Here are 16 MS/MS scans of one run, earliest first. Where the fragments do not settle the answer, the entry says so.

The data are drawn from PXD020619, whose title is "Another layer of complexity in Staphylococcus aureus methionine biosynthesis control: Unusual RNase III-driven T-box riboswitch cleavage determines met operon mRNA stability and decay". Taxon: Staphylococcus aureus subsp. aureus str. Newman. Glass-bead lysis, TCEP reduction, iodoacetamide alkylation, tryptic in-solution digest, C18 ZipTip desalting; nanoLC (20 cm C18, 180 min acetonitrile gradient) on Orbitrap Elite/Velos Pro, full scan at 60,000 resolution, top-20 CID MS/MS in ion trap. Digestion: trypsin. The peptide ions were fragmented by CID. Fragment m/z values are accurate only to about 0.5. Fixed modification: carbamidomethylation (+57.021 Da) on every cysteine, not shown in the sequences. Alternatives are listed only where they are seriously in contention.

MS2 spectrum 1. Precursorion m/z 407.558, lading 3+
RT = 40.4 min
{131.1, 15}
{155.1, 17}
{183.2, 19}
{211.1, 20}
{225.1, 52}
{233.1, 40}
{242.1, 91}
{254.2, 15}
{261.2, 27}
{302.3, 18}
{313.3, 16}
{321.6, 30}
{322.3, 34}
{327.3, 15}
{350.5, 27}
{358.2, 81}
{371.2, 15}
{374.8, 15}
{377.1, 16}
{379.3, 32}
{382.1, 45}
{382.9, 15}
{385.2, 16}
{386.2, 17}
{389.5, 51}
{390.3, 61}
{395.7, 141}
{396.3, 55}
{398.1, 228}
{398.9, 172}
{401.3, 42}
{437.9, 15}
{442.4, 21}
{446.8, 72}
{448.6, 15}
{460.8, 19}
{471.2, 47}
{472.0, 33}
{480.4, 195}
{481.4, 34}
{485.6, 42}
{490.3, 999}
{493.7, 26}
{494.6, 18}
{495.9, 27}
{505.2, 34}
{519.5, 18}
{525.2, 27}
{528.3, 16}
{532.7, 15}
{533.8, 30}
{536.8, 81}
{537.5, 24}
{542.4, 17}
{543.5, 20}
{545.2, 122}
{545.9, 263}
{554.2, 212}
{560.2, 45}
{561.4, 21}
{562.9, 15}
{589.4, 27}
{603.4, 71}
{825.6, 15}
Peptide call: LQSELDR(+10)VDK(+8) (confidence 98%)
Molecular formula: C38[13C]12H87N9[15N]6O19
Matched intensity: 39%
Interpreted peaks:
y_7^2 446.8
y_8^2 490.3
y_9^2 554.2
b_2 242.1
b_9^2 533.8
y_9-H2O^2 545.2
b_2-NH3 225.1

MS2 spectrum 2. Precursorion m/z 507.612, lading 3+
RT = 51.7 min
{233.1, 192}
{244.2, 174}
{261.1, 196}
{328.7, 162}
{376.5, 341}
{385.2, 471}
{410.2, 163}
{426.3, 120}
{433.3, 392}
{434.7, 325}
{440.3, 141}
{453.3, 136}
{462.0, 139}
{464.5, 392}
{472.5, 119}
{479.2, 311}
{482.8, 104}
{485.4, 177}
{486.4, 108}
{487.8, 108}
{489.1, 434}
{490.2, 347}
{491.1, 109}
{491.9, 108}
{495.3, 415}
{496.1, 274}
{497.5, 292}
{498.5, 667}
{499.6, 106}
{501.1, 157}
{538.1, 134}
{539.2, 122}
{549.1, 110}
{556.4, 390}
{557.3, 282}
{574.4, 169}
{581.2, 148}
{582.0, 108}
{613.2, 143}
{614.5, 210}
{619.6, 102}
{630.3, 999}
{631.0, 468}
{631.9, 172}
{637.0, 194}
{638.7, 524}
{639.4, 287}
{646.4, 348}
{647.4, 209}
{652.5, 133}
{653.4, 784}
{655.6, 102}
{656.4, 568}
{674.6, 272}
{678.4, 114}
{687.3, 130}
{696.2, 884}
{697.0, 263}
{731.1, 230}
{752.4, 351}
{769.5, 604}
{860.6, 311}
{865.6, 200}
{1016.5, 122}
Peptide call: R(+10)FNEVLVNEPSAK(+8) (confidence 99%)
Molecular formula: C54[13C]12H107N13[15N]6O21
Matched intensity: 30%
Interpreted peaks:
y_6 653.4
y_7 752.4
y_8 865.6
y_8^2 433.3
b_5 656.4
b_5^2 328.7
b_6 769.5
b_6^2 385.2
b_7^2 434.7
b_9^2 556.4
y_7^2 or b_6-H2O^2 376.5
y_4 or b_3-H2O 410.2
y_9^2 or b_8-H2O^2 482.8
b_5-NH3 or b_11-H2O^2 639.4

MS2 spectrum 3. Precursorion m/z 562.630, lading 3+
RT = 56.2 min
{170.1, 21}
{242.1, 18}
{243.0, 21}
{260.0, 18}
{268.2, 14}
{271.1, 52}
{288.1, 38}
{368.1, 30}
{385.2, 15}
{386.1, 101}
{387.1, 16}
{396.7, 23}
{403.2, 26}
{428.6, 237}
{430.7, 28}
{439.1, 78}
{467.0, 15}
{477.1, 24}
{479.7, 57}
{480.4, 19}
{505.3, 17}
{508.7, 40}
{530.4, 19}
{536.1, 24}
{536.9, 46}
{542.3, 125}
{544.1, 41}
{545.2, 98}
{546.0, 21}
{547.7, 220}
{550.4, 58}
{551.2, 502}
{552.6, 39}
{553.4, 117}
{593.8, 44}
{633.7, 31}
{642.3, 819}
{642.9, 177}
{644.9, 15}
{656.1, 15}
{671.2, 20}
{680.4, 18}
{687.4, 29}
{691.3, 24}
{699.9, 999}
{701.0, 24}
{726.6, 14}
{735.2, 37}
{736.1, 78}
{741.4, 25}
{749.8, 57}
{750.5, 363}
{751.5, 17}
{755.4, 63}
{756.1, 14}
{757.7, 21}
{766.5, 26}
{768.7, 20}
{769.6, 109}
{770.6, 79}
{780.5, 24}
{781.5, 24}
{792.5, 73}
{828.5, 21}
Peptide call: WTDPNNR(+10)PEQGLLK(+8) (confidence 99%)
Molecular formula: C61[13C]12H114N16[15N]6O23
Matched intensity: 51%
Interpreted peaks:
y_7 792.5
y_9^2 536.9
y_10^2 593.8
y_11^2 642.3
y_11^3 428.6
y_12^2 699.9
y_13^2 750.5
b_2 288.1
b_3 403.2
b_13^2 766.5
b_3-NH3 386.1
b_3-NH3 M+1 387.1

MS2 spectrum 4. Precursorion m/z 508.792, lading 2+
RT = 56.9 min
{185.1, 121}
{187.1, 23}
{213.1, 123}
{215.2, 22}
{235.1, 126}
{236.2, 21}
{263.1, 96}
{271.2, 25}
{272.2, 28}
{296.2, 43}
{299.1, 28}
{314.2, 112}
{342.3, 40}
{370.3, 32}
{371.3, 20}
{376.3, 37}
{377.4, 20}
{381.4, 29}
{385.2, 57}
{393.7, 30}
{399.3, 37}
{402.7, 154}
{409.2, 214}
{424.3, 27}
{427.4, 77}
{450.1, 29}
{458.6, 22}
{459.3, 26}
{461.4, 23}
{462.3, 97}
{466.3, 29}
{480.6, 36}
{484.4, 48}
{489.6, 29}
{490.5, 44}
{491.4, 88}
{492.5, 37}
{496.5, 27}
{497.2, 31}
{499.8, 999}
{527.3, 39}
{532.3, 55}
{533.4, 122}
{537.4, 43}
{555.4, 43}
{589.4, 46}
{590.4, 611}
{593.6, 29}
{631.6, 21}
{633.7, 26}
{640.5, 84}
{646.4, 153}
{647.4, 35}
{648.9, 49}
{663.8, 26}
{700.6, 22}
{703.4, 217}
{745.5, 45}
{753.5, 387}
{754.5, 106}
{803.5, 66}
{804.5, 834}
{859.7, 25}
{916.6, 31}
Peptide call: VITIGAYNR(+10) (confidence 99%)
Molecular formula: C39[13C]6H75N9[15N]4O13
Matched intensity: 59%
Interpreted peaks:
y_1 185.1
y_3 462.3
y_4 533.4
y_5 590.4
y_6 703.4
y_7 804.5
y_7^2 402.7
y_8^2 459.3
b_2 213.1
b_3 314.2
b_4 427.4
b_5 484.4
b_6 555.4
b_5-H2O 466.3
b_6-H2O 537.4
a_4 399.3
precursor-H2O^2 499.8

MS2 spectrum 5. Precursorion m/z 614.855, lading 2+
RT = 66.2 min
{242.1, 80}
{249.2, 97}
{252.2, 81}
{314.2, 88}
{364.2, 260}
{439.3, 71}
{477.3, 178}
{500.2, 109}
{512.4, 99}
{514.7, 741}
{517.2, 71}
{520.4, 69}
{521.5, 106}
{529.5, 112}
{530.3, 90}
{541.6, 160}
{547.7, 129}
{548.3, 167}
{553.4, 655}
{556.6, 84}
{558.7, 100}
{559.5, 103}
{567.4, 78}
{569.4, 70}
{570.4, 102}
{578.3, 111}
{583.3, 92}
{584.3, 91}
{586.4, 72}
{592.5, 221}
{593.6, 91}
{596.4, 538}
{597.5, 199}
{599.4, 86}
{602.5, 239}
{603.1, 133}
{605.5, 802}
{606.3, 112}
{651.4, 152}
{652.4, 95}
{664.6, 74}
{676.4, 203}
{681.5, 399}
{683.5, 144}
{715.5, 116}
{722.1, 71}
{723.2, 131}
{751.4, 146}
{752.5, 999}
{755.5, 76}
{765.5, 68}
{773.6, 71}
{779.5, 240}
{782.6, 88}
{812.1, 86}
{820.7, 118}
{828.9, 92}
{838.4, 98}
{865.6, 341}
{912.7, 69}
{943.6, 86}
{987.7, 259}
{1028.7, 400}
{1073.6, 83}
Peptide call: SLYIAQPTISK(+8) (confidence 99%)
Molecular formula: C50[13C]6H93N11[15N]2O17
Matched intensity: 52%
Interpreted peaks:
y_2 242.1
y_5 553.4
y_6 681.5
y_7 752.5
y_8 865.6
y_9 1028.7
y_9^2 514.7
b_3 364.2
b_4 477.3
b_5 548.3
b_6 676.4
b_7 773.6
b_9 987.7
y_4-NH3 439.3
y_6-NH3 664.6
b_5-H2O 530.3
b_7-H2O 755.5
a_5 520.4
precursor-H2O^2 605.5

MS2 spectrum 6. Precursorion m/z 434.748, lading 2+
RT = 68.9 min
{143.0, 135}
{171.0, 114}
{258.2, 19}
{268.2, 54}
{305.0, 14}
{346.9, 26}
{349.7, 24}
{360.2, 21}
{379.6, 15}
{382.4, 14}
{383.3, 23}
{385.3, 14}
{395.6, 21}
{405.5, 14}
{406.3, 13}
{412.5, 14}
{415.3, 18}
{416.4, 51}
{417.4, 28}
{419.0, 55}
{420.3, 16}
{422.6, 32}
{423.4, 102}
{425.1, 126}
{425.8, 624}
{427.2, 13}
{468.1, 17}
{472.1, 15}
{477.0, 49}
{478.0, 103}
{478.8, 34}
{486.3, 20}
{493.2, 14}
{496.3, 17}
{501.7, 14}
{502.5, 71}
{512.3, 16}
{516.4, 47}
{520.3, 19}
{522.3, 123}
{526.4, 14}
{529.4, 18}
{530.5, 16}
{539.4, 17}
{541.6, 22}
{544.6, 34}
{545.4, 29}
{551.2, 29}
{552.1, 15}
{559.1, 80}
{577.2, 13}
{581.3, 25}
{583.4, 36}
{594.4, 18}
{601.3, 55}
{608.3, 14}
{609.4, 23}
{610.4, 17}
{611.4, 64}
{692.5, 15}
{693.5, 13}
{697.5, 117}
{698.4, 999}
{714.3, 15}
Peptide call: GISDLDLK(+8) (confidence 99%)
Molecular formula: C31[13C]6H65N7[15N]2O14
Matched intensity: 55%
Interpreted peaks:
y_2 268.2
y_3 383.3
y_5 611.4
y_6 698.4
y_6^2 349.7
b_2 171.0
b_6 601.3
b_6-H2O 583.4
a_2 143.0
precursor-H2O^2 425.8

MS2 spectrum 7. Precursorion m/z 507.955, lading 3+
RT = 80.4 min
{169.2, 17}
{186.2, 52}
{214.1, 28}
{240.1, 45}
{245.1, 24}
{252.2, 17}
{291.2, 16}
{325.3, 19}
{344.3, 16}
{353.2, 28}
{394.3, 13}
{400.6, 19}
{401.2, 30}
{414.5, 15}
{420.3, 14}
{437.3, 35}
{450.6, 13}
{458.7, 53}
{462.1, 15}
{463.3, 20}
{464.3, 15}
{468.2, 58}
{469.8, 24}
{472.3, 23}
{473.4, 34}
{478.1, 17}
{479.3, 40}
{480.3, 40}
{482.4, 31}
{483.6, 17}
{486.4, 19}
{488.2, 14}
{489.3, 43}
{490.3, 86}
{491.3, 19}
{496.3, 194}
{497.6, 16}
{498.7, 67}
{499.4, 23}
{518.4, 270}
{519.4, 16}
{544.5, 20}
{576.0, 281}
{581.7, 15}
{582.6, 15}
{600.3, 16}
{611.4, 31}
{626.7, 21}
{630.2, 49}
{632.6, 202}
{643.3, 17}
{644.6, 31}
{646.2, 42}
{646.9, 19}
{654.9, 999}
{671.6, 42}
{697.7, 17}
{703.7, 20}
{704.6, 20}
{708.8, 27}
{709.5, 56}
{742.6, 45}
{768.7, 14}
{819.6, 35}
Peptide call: NVSVK(+8)VDEVEFIK(+8) (confidence 90%)
Molecular formula: C56[13C]12H112N12[15N]4O22
Matched intensity: 42%
Interpreted peaks:
y_4 544.5
y_10^2 611.4
y_11^2 654.9
y_12^2 704.6
b_2 214.1
b_9^2 490.3
b_5-H2O 518.4
a_2 186.2
b_5-H2O M+1 519.4

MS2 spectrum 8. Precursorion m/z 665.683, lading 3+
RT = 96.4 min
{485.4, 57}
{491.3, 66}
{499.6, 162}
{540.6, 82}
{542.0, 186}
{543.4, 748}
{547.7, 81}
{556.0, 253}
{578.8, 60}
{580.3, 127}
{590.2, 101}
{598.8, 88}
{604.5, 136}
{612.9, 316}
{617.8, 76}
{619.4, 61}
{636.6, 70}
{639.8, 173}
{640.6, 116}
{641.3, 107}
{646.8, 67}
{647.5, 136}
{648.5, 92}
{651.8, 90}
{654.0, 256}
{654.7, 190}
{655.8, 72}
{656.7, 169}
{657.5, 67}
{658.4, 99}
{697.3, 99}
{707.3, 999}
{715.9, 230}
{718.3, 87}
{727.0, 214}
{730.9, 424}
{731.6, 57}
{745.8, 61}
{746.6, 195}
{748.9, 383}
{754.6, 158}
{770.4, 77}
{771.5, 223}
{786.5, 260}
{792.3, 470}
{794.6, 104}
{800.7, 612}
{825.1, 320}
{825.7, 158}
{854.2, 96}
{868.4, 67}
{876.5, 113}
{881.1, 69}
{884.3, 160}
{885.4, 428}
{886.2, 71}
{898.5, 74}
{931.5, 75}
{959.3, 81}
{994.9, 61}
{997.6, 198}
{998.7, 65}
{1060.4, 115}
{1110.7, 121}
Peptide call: LIQQHYDVLNIDPNFR(+10) (confidence 85%)
Molecular formula: C84[13C]6H137N21[15N]4O26
Matched intensity: 24%
Interpreted peaks:
y_4 543.4
y_5 658.4
y_6 771.5
b_7 898.5
b_8 997.6
b_9 1110.7
b_9^2 556.0
b_10^2 612.9
b_12^2 727.0
y_7-NH3 868.4
y_7 or y_14^2 885.4

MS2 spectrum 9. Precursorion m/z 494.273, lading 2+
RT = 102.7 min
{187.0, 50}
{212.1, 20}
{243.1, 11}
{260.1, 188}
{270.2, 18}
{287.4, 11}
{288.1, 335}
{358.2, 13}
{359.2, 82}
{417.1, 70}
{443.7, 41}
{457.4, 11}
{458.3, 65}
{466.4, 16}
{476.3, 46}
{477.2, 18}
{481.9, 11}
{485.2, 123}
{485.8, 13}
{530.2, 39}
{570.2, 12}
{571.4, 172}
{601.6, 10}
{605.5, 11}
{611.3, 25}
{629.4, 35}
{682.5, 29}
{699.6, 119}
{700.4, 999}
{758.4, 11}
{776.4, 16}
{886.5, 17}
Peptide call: TWELVFGK(+8) (confidence 99%)
Molecular formula: C42[13C]6H70N8[15N]2O12
Matched intensity: 85%
Interpreted peaks:
y_2 212.1
y_3 359.2
y_4 458.3
y_5 571.4
y_6 700.4
y_7^2 443.7
b_2 288.1
b_3 417.1
b_4 530.2
b_5 629.4
y_6-H2O 682.5
b_2-H2O 270.2
b_5-H2O 611.3
a_2 260.1
precursor-H2O^2 485.2

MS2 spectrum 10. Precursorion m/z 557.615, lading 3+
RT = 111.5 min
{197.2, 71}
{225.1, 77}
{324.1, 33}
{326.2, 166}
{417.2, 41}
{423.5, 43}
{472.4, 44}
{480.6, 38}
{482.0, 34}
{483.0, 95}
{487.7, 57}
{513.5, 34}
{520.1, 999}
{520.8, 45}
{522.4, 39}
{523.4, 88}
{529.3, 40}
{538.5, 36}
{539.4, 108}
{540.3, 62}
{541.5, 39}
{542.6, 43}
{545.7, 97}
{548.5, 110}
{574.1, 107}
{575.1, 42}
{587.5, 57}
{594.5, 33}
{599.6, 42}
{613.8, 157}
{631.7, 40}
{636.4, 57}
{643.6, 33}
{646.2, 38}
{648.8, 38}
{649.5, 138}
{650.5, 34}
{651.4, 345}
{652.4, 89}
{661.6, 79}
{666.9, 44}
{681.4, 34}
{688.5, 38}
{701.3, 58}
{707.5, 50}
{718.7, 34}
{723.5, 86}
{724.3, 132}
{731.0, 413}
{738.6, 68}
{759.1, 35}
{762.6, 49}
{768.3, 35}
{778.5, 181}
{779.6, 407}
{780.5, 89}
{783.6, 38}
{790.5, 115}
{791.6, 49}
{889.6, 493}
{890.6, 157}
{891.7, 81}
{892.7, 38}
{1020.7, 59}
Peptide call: LPYAFDALEPHFDK(+8) (confidence 99%)
Molecular formula: C74[13C]6H111N15[15N]2O22
Matched intensity: 48%
Interpreted peaks:
y_5 651.4
y_5^2 326.2
y_8^2 483.0
y_10^2 613.8
y_11^2 649.5
y_12^2 731.0
y_13^2 779.6
y_13^3 520.1
b_6 707.5
b_7 778.5
b_9 1020.7
b_13^2 759.1
y_5 M+1 652.4

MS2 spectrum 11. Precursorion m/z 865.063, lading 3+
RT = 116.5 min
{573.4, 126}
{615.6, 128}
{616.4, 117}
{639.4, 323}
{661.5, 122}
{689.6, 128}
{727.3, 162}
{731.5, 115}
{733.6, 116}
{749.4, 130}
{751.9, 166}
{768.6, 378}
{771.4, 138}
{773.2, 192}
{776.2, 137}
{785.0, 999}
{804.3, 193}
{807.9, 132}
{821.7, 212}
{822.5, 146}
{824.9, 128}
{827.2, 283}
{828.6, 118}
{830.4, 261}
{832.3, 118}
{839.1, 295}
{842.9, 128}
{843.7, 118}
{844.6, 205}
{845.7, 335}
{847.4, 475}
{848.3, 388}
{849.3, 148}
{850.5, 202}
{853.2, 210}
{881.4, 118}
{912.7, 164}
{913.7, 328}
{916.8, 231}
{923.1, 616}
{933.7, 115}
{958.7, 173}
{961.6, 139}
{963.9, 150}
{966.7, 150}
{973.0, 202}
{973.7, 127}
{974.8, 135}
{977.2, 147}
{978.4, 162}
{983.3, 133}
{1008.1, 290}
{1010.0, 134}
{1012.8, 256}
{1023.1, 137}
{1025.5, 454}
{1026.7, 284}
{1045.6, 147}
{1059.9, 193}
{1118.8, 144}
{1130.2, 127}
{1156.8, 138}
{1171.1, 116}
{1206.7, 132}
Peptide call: IDTNSFALYSGNDDNVVEYYQR(+10) (confidence 55%)
Interpreted peaks:
y_4 639.4
y_5 768.6
y_7 966.7
y_13^2 785.0
y_15^2 923.1
y_16^2 958.7
b_7 749.4
b_9 1025.5
b_17^2 913.7
b_19^2 1059.9
b_7-H2O 731.5
b_9 M+1 1026.7

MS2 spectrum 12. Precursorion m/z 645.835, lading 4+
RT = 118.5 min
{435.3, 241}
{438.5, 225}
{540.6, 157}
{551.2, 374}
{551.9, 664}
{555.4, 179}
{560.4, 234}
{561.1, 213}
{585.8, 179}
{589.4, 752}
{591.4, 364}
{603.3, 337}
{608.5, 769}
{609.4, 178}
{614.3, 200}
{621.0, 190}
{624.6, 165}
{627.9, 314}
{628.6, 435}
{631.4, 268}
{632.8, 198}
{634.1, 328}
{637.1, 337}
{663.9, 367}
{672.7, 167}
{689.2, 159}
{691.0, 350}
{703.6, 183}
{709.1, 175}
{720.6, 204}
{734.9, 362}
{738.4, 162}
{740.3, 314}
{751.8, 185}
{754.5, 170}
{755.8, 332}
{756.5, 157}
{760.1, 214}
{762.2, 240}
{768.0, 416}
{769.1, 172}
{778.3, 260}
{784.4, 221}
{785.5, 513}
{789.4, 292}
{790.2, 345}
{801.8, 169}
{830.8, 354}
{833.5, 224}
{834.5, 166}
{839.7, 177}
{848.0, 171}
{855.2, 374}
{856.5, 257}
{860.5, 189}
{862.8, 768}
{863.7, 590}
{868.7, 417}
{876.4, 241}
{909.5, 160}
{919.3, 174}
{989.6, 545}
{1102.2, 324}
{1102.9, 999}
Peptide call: none found

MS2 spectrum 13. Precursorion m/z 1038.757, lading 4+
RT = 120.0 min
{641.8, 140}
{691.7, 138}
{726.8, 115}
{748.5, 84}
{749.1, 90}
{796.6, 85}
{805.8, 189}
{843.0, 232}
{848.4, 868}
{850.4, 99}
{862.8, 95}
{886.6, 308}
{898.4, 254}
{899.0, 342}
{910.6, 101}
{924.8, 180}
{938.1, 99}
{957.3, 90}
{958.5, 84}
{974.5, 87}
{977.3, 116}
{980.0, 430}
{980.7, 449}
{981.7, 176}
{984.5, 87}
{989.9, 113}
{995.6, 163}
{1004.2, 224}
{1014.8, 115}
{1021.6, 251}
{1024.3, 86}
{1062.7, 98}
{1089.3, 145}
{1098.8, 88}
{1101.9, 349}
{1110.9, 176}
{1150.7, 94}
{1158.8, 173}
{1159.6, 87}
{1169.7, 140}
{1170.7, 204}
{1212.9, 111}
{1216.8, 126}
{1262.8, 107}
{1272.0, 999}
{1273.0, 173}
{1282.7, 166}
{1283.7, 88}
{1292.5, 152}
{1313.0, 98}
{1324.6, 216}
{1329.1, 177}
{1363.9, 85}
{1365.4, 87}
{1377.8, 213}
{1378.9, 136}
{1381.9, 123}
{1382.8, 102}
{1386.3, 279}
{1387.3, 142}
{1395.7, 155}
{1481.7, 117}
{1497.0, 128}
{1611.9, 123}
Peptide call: ALFDQDDR(+10)VVLVDNPENNEYPMAINSTNK(+8)DEVFVGR(+10) (confidence 90%)
Molecular formula: C160[13C]18H275N39[15N]10O62S
Matched intensity: 36%
Interpreted peaks:
y_17^2 980.0
y_19^2 1101.9
y_20^2 1158.8
y_22^2 1272.0
y_22^3 848.4
y_24^2 1386.3
b_10 1169.7
b_11 1282.7
b_11^2 641.8
b_12^2 691.7
b_13^2 or y_13^2 749.1
y_23^2 or b_23^2 1329.1
y_13 or b_13 1497.0
b_11 M+1 1283.7

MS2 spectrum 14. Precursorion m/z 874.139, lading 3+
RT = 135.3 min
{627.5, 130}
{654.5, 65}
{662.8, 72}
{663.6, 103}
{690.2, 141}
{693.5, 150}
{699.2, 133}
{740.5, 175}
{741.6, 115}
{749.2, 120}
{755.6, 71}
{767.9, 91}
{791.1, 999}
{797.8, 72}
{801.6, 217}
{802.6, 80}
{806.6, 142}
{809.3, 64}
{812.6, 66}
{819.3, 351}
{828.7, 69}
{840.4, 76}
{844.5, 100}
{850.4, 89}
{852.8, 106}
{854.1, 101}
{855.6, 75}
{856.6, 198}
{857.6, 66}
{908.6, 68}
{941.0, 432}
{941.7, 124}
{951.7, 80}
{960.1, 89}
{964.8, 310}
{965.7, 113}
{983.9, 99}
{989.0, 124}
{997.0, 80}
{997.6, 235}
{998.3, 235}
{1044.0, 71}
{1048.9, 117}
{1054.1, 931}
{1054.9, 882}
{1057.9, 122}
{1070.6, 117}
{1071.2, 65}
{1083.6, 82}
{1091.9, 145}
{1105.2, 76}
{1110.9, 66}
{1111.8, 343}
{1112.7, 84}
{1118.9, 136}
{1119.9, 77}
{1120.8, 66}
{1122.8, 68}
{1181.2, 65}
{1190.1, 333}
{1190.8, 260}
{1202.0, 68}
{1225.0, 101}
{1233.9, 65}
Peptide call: SMTGHLLGATGGIEAIFSALSIK(+8)DSK(+8) (confidence 99%)
Molecular formula: C102[13C]12H190N26[15N]4O37S
Matched intensity: 39%
Interpreted peaks:
y_6 693.5
y_7 806.6
y_10 1111.8
y_19^2 941.0
y_20^2 997.6
y_21^2 1054.1
y_22^2 1122.8
y_24^2 1202.0
b_6 627.5
b_7 740.5
b_12 1083.6
b_14^2 663.6
b_15^2 699.2
b_24^2 1190.1
b_25^2 1233.9
b_10-H2O 951.7
b_14-H2O^2 654.5
b_15-H2O^2 690.2
b_20^2 or y_9 964.8
y_11 or b_25-H2O^2 1225.0
y_10 M+1 1112.7

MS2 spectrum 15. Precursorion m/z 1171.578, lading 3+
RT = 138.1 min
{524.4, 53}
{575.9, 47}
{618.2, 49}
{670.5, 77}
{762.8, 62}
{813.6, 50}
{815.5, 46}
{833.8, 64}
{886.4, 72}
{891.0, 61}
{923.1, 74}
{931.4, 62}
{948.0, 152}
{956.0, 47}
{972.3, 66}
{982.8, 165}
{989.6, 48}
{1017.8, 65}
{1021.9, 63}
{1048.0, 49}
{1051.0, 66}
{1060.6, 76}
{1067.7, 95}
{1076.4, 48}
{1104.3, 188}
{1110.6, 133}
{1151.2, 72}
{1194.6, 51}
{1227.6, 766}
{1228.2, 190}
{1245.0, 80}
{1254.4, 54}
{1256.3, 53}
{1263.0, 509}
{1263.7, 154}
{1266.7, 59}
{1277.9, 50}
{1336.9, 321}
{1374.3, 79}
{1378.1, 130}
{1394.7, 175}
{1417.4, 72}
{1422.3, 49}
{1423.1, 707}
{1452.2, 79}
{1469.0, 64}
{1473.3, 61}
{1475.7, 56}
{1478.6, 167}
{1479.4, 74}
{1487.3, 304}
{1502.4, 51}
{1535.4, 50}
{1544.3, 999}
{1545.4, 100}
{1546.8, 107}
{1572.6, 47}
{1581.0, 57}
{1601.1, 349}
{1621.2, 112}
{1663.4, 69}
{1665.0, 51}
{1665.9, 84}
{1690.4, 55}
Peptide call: GQQINEGDFAPDFTVLDNDLNQVTLADYAGK(+8)K(+8) (confidence 90%)
Molecular formula: C141[13C]12H234N36[15N]4O54
Matched intensity: 26%
Interpreted peaks:
y_9 982.8
y_15 1665.9
y_15^2 833.8
y_16^2 891.0
y_17^2 948.0
y_22^2 1227.6
y_23^2 1263.0
b_6 670.5
b_9 989.6
b_10 1060.6
y_30-H2O^3 1104.3
b_5-NH3 524.4

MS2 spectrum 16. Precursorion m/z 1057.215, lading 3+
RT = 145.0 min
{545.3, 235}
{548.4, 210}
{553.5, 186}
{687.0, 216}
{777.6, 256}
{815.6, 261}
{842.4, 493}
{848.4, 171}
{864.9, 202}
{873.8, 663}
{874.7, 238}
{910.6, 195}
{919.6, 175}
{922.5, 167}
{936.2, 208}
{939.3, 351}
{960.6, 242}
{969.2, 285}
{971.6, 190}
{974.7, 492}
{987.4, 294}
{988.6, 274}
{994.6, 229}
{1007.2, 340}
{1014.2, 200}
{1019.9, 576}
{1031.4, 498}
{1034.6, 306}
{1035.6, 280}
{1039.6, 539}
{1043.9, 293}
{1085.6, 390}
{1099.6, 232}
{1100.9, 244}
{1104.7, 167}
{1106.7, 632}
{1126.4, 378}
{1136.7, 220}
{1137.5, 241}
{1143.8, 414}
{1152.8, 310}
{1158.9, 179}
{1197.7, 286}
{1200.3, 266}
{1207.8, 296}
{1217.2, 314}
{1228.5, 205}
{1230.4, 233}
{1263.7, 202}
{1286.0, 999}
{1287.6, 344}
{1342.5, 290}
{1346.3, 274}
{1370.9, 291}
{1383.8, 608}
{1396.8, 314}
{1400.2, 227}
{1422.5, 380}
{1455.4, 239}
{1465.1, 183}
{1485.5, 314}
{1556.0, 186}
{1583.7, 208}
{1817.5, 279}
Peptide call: SQFMDYAIQLANMVQGQTGVNPPVGAVVVK(+8) (confidence 45%)
Interpreted peaks:
y_9 873.8
y_12 1143.8
y_14^2 687.0
y_20^2 987.4
y_21^2 1043.9
b_18^2 1014.2
b_10 or b_22^2 1197.7
y_9 M+1 874.7